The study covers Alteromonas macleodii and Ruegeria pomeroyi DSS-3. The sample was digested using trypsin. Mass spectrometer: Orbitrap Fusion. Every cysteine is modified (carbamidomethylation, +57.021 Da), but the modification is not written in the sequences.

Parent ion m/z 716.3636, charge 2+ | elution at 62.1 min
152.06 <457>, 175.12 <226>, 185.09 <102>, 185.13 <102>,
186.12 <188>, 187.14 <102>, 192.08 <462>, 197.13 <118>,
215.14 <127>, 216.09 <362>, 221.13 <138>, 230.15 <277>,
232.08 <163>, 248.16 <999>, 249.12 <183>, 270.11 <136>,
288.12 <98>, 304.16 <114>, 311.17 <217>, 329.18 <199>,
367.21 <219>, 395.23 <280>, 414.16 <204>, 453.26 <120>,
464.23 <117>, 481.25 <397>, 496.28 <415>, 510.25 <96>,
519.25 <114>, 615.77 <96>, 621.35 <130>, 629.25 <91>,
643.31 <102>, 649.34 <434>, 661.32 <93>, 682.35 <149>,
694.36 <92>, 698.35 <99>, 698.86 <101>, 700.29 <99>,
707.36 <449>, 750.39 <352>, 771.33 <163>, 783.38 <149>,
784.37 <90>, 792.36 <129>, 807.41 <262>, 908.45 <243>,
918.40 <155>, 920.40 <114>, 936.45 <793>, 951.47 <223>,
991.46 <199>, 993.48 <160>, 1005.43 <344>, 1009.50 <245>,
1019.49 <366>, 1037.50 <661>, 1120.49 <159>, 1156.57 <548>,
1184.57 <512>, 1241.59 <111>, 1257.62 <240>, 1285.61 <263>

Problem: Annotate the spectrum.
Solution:
| m/z | ion |
|---|---|
| 248.16 | y2 |
| 395.23 | y3 |
| 496.28 | y4 |
| 682.35 | y6 |
| 783.38 | y7 |
| 951.47 | y9 |
| 367.21 | b3 |
| 481.25 | b4 |
| 649.34 | b6 |
| 750.39 | b7 |
| 807.41 | b8 |
| 936.45 | b9 |
| 1037.50 | b10 |
| 519.25 | b10(2+) |
| 1184.57 | b11 |
| 1285.61 | b12 |
| 643.31 | b12(2+) |
| 230.15 | y2-18 |
| 464.23 | b4-17 |
| 1019.49 | b10-18 |
| 510.25 | b10-18(2+) |
| 453.26 | a4 |
| 621.35 | a6 |
| 908.45 | a9 |
| 1009.50 | a10 |
| 1156.57 | a11 |
| 1257.62 | a12 |
| 707.36 | p-18(2+) |
| 221.13 | TF-28 internal |
| 249.12 | TF internal |

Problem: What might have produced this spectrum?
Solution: [Gln->pyro-Glu]-QVRNPATGETFTK - 99%

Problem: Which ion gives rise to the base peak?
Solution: You are looking at y2 at m/z 248.16, which corresponds to the last 2 residues (TK), charge 1+.

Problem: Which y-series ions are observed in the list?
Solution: y2, y3, y4, y6, y7 and y9.

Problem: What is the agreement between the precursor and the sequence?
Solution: The m/z calculates to 716.3650, so the error is -1.9 ppm.